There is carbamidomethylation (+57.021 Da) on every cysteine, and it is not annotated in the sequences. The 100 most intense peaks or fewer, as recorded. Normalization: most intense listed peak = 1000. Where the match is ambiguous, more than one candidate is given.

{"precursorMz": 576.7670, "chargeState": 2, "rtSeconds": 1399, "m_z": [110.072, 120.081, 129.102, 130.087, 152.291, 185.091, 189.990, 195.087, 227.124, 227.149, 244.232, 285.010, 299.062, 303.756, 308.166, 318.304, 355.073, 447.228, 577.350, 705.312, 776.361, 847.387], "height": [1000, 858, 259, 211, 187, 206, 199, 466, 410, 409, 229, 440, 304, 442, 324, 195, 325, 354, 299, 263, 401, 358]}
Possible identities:
1. SAFAAEEGGASR (90%)
Chemical formula: C47H73N15O19
Theoretical neutral mass: 1151.5207 Da
Mass error: -1.1 ppm
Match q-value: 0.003
Taxon: Drosophila melanogaster
Assignments: 120.081 (Imm-F) | 447.228 (y5) | 705.312 (y7) | 776.361 (y8) | 847.387 (y9)

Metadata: The sample originates from Drosophila melanogaster. Pull-down of protein complexes from Drosophila adult head lysates with GFP-Trap agarose or GST antibody plus Protein A/G agarose; trypsin digestion; LC-MS/MS on Q Exactive; searched against UniProt Drosophila proteins. Recorded for this sample: extract: affinity pull-down. Cleaved with trypsin. Note that the data were acquired on Q Exactive with HCD fragmentation.